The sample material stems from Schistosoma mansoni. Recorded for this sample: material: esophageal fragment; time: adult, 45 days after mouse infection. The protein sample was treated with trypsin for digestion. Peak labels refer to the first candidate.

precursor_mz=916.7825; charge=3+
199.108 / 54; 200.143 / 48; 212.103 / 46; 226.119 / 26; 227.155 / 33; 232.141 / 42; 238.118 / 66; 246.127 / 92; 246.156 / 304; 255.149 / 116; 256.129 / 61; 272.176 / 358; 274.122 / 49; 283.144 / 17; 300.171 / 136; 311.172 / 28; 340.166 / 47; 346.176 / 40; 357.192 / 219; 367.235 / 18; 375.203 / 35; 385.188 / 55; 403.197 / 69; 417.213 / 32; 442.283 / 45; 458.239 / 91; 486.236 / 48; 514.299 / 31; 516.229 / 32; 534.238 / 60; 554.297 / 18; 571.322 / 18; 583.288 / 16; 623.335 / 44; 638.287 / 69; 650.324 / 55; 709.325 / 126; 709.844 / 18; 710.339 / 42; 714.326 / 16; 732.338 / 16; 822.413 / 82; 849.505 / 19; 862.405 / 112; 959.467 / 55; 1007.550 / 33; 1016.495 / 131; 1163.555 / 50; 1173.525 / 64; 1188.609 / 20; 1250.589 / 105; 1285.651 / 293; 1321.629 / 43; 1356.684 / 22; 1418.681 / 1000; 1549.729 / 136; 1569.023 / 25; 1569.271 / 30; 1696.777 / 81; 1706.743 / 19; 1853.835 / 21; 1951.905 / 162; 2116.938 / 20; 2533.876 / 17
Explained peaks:
- y2+, 246.156
- y6+, 638.287
- y7+, 709.325
- y8+, 822.413
- y9+, 959.467
- y10+, 1016.495
- y11+, 1163.555
- y12+, 1250.589
- y13+, 1321.629
- y14+, 1418.681
- y14++, 709.844
- y15+, 1549.729
- y16+, 1696.777
- y19+, 1951.905
- b2+, 300.171
- b3+, 357.192
- y8-NH3++, 403.197
- a2+, 272.176
- internal-PT, 199.108
- internal-TPG-H2O, 238.118
- internal-TPG, 256.129
- internal-PGTFM, 534.238
Candidate: WIGIEPTPGTFMPASFGHLAGGYDAR
Confidence: 0.99
Chemical formula: C127H182N32O35S | Theoretical neutral mass: 2747.3166 Da | Mass error: +3.3 ppm | Share of listed intensity explained: 64% | Bonds covered: 15 of 25 | Source protein: Thimet oligopeptidase (M03 family) (G4LW91) | Location: 582-607 | Species: Schistosoma mansoni | Order not fixed by the main ion series: W1-I2, I4-T7, P8-T10, G21-D24, A25-R26
Another precursor seems to contribute: YSILAPNVIPDGFVDGR/2 at m/z 916.98, with y2+ 232.141, y6+ 650.324, y8+ 862.405, y12+ 1285.651, y13+ 1356.684